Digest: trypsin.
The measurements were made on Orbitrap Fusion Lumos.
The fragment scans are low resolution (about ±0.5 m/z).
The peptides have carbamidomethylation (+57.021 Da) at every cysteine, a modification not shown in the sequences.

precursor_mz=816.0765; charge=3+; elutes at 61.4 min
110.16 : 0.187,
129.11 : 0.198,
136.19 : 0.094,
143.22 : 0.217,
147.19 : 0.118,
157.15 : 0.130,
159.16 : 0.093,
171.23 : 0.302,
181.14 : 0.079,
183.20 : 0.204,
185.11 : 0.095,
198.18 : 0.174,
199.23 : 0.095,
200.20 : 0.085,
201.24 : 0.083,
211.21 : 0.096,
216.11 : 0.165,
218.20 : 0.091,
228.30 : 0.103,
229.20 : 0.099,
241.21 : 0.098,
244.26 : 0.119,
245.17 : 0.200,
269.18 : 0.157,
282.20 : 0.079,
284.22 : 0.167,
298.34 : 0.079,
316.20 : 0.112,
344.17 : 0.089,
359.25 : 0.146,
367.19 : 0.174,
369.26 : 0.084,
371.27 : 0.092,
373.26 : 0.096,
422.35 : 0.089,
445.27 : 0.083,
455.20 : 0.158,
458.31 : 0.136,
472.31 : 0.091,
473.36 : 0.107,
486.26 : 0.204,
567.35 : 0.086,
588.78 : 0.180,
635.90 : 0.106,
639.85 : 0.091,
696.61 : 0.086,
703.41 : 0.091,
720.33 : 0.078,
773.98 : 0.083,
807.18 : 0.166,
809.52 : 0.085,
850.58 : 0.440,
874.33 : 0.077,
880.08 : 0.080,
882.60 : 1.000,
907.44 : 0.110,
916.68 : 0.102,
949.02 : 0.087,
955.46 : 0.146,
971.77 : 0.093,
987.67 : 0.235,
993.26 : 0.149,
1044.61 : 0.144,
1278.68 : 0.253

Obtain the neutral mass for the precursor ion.
The m/z less the proton mass (1.00728), all multiplied by 3, is 2445.208 Da.

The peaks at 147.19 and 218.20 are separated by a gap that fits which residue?
A difference of 71.01 is observed; it matches alanine (A), residue mass 71.04.

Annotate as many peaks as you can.
m/z 147.19: y1 +K
m/z 218.20: y2 +A
m/z 369.26: y6 2+
m/z 907.44: y8 +AV
m/z 1044.61: y9 +H
m/z 1278.68: y11 +PH
m/z 639.85: y11 2+
m/z 696.61: y12 2+ +I
m/z 882.60: y16 2+
m/z 588.78: y16 3+
m/z 987.67: y18 2+ +PI
m/z 129.11: b2 +GA
m/z 216.11: b3 +S
m/z 344.17: b5 +AG
m/z 473.36: b6 +E
m/z 720.33: y6-NH3
m/z 874.33: y16-NH3 2+
m/z 198.18: b3-H2O
m/z 269.18: b4-H2O
m/z 455.20: b6-H2O
m/z 316.20: a5
m/z 110.16: imm(H)
m/z 136.19: imm(Y)

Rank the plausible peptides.
GASAGEPIPM(ox)AGIPHHAVENYLAK
Est. probability: 0.99